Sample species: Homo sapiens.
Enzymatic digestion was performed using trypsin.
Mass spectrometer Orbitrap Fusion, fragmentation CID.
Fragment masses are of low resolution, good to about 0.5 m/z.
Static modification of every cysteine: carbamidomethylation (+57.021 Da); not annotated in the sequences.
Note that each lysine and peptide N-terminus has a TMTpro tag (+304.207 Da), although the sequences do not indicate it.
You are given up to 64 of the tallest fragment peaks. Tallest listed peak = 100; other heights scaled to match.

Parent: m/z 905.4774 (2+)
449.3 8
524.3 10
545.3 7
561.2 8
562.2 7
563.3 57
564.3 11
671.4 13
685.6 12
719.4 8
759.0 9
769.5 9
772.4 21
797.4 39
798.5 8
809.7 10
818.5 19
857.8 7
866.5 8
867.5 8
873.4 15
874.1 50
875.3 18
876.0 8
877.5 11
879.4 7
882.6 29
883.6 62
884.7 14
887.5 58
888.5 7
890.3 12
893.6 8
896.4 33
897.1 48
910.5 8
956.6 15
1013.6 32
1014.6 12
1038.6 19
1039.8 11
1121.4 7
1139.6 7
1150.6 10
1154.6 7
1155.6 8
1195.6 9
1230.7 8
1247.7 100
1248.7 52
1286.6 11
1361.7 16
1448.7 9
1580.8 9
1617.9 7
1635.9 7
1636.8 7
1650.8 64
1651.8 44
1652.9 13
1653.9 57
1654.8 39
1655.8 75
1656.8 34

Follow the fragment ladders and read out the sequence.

The precursor m/z of 905.4774 at charge 2+ translates to a neutral mass of 1808.940 Da.

y ions: C-terminus first, starting mass water plus a proton (19.018):
y? 524.3: +505.3 = unidentified residues
y? 671.4: +147.1 = F
y? 772.4: +101.0 = T
y? 1013.6: +241.2 = a gap consistent with L/I + Q
y? 1150.6: +137.0 = H
y? 1247.7: +97.1 = P
y? 1361.7: +114.0 = N
y? 1448.7: +87.0 = S
The whole peptide (MH+) lies 361.2 above the last y ion, matching G with the terminal +304.21

b series from the N-terminal end, starting value H+ (1.007):
b2 449.3: +448.3 = a gap consistent with G + S, after taking off the terminal +304.21
b3 563.3: +114.0 = N
b5 797.4: +234.1 = a gap consistent with A + Y, or F + S, or H + P, or M(+15.99) + S
b6 910.5: +113.1 = L/I
b7 1038.6: +128.1 = Q
b8 1139.6: +101.0 = T
b9 1286.6: +147.0 = F
b? 1635.9: +349.3 = a gap consistent with W + Y
How far from the last b ion to MH+ minus water? 156.0 = R

Together the steps give GSNPHLQTF<349.3>R, with each open stretch written as its mass. L stands for leucine or isoleucine, which have the same mass.

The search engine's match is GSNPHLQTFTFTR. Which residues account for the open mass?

349.3: TFT, 349.164 by calculation
Calculated mass 1808.949 Da; observed 1808.940 Da.

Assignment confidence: near certain, 99%
Ion assignments:
1247.7,y10
563.3,b3
1248.7,y10 isotope
797.4,b5
896.4,precursor-H2O 2+
1013.6,y8
772.4,y6
818.5,b12 2+
1038.6,b7
1361.7,y11
671.4,y5
1014.6,y8 isotope
1286.6,b9
564.3,b3 isotope
524.3,y4
1150.6,y9
769.5,a5
1448.7,y12
449.3,b2
798.5,b5 isotope
910.5,b6
1230.7,y10-NH3
1635.9,b12
1636.8,b12 isotope
545.3,b3-H2O
1617.9,b12-H2O
1139.6,b8